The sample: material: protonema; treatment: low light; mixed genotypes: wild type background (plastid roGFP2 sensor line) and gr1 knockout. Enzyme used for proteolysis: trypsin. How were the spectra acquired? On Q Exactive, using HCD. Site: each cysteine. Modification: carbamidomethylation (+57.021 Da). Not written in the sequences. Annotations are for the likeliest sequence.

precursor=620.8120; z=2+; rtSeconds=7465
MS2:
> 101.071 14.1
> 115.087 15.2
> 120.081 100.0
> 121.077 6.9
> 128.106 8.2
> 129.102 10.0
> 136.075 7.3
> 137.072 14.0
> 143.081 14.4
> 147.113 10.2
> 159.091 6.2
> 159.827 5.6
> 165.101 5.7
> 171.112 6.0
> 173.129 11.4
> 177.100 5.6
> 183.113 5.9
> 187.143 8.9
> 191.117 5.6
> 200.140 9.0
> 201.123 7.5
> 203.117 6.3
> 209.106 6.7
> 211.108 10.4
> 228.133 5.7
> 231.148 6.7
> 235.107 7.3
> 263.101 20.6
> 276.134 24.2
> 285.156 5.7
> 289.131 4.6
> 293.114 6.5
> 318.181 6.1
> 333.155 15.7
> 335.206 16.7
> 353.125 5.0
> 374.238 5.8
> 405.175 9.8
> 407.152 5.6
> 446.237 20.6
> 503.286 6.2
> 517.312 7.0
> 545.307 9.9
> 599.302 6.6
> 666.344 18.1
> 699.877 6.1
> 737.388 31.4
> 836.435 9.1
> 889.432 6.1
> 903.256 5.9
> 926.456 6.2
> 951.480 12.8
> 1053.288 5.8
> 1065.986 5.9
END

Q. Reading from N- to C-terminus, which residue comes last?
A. Lysine [K].

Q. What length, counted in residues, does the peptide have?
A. Residues: 11.

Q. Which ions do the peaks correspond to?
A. a2 at 115.09, F immonium at 120.08, y1-H2O at 129.10, Y immonium at 136.08, b2 at 143.08, y1 at 147.11, y3 at 374.24, b4 at 405.18, int YEN at 407.15, y4 at 503.29, y5 at 666.34, y6 at 737.39, y7 at 836.44, y8 at 951.48

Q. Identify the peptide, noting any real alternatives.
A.
#1 AAFDVAYENIK [almost certain, 99%]

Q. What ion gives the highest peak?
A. The ion F immonium accounts for m/z 120.081: the immonium ion of phenylalanine.

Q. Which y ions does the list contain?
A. y1, y3, y4, y5, y6, y7 and y8.

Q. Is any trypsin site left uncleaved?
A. Zero.

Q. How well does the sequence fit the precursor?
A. Theory gives m/z 620.8141; the error is then -3.3 ppm.